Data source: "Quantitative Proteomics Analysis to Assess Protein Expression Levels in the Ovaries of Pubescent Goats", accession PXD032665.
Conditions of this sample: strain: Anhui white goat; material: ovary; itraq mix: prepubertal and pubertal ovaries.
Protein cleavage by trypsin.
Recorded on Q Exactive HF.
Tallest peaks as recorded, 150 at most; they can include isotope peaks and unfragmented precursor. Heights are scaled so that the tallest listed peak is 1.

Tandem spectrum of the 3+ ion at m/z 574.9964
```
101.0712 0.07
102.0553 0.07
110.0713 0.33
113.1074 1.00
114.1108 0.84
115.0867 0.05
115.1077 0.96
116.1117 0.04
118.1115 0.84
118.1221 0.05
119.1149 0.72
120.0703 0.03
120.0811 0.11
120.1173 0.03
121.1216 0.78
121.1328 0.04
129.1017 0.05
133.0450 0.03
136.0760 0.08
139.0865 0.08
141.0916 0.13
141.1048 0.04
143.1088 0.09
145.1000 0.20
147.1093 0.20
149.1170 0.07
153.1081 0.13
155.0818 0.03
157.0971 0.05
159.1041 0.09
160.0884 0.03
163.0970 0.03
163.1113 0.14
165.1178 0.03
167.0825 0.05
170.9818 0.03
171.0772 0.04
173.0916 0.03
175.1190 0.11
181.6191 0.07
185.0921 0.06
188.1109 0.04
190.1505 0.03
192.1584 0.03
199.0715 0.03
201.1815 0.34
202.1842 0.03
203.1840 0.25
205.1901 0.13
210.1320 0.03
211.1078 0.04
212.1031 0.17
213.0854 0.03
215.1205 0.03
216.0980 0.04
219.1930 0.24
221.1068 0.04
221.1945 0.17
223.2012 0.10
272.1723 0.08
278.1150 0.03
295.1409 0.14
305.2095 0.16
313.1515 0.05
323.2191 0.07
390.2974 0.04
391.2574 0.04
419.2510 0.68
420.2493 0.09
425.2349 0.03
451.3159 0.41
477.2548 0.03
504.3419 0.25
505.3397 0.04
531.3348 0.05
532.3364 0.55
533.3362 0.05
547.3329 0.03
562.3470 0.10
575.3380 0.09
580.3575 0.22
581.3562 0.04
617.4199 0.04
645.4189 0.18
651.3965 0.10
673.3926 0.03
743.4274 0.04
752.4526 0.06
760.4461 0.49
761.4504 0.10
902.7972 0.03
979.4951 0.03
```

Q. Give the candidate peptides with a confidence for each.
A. {"[+304.2054]-NLIDPNTAEK[+304.2054]": "confident"}

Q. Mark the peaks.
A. reporter = 113.11 | reporter = 115.11 | reporter = 118.11 | reporter = 114.11 | reporter = 121.12 | reporter = 119.11 | b1 = 419.25 | b2 = 532.34 | b4 = 760.45 | y1 = 451.32 | a2 = 504.34 | y2 = 580.36 | b3 = 645.42 | intact tag = 305.21 | internal PNT-H2O = 295.14 | y2-H2O = 562.35 | b4 isotope = 761.45 | y3 = 651.40 | imm E = 102.06 | b2 isotope = 533.34 | internal PNT = 313.15 | reporter = 118.12 | a3 = 617.42 | y2 isotope = 581.36 | reporter = 116.11 | a1 = 391.26 | reporter = 120.12 | y5-NH3 2+ = 425.23

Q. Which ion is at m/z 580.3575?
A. Assignment for m/z 580.3575: y2, i.e. the last 2 residues (EK), charge 1+.

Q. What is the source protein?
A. Microtubule actin crosslinking factor 1 (A0A8C2SJQ8), residues 1616 to 1625 (other genes whose proteins hold it: 10).

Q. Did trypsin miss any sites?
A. Count: 0.

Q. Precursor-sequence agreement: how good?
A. With a calculated m/z of 574.9997, the error comes to -5.8 ppm.